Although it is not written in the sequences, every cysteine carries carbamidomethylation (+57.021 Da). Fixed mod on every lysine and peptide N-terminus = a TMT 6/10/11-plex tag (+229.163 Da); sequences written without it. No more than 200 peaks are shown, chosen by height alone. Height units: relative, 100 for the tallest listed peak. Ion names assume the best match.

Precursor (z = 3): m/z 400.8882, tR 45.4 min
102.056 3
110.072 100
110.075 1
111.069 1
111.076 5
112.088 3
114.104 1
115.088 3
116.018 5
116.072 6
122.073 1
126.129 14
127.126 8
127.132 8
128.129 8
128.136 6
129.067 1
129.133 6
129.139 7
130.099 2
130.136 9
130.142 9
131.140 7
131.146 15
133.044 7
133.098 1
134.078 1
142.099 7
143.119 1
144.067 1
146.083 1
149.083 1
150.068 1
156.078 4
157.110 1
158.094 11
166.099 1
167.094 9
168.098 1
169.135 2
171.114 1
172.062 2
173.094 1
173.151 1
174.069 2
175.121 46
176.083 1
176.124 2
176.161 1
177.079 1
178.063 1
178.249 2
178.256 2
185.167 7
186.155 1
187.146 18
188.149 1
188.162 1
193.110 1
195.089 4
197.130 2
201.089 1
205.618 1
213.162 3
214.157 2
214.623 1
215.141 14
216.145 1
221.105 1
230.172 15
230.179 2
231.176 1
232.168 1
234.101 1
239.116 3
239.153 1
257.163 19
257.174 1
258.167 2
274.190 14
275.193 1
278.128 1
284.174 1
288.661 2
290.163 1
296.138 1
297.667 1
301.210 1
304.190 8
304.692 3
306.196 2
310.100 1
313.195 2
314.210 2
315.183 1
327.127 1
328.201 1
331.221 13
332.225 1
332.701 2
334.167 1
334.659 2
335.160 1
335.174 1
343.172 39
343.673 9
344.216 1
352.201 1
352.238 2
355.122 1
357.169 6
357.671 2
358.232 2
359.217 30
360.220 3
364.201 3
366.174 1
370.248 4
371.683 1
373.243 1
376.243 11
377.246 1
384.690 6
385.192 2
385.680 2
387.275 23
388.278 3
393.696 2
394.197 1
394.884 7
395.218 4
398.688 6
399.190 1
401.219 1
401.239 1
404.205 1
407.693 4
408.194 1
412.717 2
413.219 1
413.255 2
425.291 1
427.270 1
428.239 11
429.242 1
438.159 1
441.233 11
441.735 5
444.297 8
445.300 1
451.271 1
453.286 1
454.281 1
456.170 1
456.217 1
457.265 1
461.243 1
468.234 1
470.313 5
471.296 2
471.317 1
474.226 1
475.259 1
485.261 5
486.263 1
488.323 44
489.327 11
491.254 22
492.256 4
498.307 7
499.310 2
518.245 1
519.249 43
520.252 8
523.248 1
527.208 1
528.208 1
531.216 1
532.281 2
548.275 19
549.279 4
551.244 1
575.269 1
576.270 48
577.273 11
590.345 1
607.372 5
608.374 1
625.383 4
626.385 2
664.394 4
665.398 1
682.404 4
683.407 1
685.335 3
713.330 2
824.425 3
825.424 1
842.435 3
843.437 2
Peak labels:
y1 175.12
y2 274.19
y3 387.28
y4 488.32
y5 625.38
y5^2+ 313.20
y6 682.40
y7 842.44
b1 359.22
b2 519.25
b3 576.27
b4 713.33
b4^2+ 357.17
b5^2+ 407.69
y1-H2O 157.11
y1-NH3 158.09
y2-NH3 257.16
y3-NH3 370.25
y4-H2O 470.31
y4-NH3 471.30
y5-H2O 607.37
y5-H2O^2+ 304.19
y6-H2O 664.39
y6-H2O^2+ 332.70
y7-H2O 824.43
y7-H2O^2+ 412.72
b5-H2O^2+ 398.69
a1 331.22
a2 491.25
a3 548.28
a4 685.34
prec-H2O^3+ 394.88
internal GH-CO 167.09
internal LV-CO 185.17
internal TL-CO 187.15
internal GH 195.09
internal TL-H2O 197.13
internal LV 213.16
internal TL 215.14
internal HT-H2O 221.11
internal HT 239.12
internal GHT-H2O 278.13
internal GHT 296.14
internal TLV 314.21
internal HTL 352.20
internal CGH 355.12
internal HTLV 451.27
internal CGHT 456.17
imm. E 102.06
imm. H 110.07
imm. R-NH3 112.09
imm. C(cam) 133.04
tag ion 230.17
tag reporter 126.13
tag reporter 127.13
tag reporter 127.13
tag reporter 128.13
tag reporter 128.14
tag reporter 129.13
tag reporter 129.14
tag reporter 130.14
tag reporter 130.14
tag reporter 131.14
tag reporter 131.15
imm. H iso1 111.08
internal GH-CO iso1 168.10
y1 iso1 176.12
internal TL-CO iso1 188.15
internal TL iso1 216.15
tag ion iso1 231.18
y2-NH3 iso1 258.17
y2 iso1 275.19
y5-H2O^2+ iso1 304.69
a1 iso1 332.23
b4^2+ iso1 357.67
b1 iso1 360.22
y3 iso1 388.28
prec-H2O^3+ iso1 395.22
b5-H2O^2+ iso1 399.19
b5^2+ iso1 408.19
y7-H2O^2+ iso1 413.22
y4-H2O iso1 471.32
y4 iso1 489.33
a2 iso1 492.26
b2 iso1 520.25
a3 iso1 549.28
b3 iso1 577.27
y5-H2O iso1 608.37
y5 iso1 626.39
y6-H2O iso1 665.40
y6 iso1 683.41
y7-H2O iso1 825.42
y7 iso1 843.44
Call: ECGHTLVR - 0.99
Monoisotopic mass: 1199.6284 Da
Precursor mass error: +12.0 ppm
Share of listed intensity explained: 76%
From protein: Formamidopyrimidine-DNA glycosylase (mutM, B8FU83)
Protein positions: 250-257
Species: Desulfitobacterium hafniense
Residues the ladder does not order: none

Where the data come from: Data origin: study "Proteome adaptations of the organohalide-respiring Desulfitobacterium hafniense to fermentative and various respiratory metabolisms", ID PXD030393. The sample was prepared from Desulfitobacterium hafniense DCB-2. Recorded for this sample: strain: DCB-2; material: cells; extract: OFF-Gel peptide fraction; fraction: 10. Digestion of the proteins employed trypsin. Acquisition: HCD on Orbitrap Fusion Lumos.